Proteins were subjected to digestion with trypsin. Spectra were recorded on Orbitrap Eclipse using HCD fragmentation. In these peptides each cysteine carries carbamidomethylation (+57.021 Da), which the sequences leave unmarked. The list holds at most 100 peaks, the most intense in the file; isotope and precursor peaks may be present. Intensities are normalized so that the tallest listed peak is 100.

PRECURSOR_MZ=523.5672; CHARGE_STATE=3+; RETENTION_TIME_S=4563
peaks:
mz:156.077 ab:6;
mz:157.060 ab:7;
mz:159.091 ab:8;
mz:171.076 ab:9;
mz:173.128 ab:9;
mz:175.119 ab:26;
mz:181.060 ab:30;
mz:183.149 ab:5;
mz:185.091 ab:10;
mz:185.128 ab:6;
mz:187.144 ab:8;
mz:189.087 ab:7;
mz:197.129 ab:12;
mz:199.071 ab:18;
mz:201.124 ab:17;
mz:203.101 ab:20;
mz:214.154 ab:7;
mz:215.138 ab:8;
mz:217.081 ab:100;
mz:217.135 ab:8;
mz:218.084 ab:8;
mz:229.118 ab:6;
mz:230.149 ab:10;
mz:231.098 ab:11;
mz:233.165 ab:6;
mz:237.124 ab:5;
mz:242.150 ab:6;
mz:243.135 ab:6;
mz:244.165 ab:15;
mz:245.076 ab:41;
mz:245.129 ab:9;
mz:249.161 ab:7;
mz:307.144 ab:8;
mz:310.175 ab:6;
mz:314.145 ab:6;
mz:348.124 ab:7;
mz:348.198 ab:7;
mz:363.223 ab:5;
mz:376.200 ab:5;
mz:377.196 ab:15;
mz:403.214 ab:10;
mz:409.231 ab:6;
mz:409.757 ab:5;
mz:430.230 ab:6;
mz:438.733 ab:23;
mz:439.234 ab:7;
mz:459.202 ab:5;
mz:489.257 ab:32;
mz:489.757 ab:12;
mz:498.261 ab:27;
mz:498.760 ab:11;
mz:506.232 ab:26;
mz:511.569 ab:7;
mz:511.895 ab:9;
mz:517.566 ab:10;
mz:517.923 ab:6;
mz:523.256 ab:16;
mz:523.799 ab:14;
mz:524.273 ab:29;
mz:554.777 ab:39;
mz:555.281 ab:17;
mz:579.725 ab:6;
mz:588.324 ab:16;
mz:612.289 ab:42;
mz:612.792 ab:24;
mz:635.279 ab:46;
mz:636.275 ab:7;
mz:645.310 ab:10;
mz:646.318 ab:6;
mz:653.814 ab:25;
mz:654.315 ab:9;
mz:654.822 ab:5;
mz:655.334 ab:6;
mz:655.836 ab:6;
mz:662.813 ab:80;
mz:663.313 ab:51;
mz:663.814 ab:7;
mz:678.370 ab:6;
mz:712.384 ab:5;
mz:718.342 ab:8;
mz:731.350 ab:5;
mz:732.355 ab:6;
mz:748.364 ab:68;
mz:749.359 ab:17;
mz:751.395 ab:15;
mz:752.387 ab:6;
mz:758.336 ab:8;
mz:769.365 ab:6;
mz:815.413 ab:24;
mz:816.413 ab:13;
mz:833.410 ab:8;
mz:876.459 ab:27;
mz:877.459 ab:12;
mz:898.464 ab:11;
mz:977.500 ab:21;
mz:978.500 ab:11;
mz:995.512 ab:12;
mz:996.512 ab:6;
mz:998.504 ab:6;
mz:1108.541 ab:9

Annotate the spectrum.
y1 at 175.12; y4 at 635.28; y5 at 748.36; y6 at 876.46; y6(2+) at 438.73; y7 at 977.50; y7(2+) at 489.26; y8 at 1108.54; y8(2+) at 554.78; y9(2+) at 612.29; b2 at 217.08; b2-H2O at 199.07; b8-NH3(2+) at 459.20; a2 at 189.09; precursor-H2O(3+) at 517.57; DMT internal at 348.12; b2+i at 218.08; y6(2+)+i at 439.23; y7(2+)+i at 489.76; y8(2+)+i at 555.28; y9(2+)+i at 612.79; y6+i at 877.46; y7+i at 978.50

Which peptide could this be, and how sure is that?
SEEDMTKLCYHR
ID confidence: 99%
Alternatives: none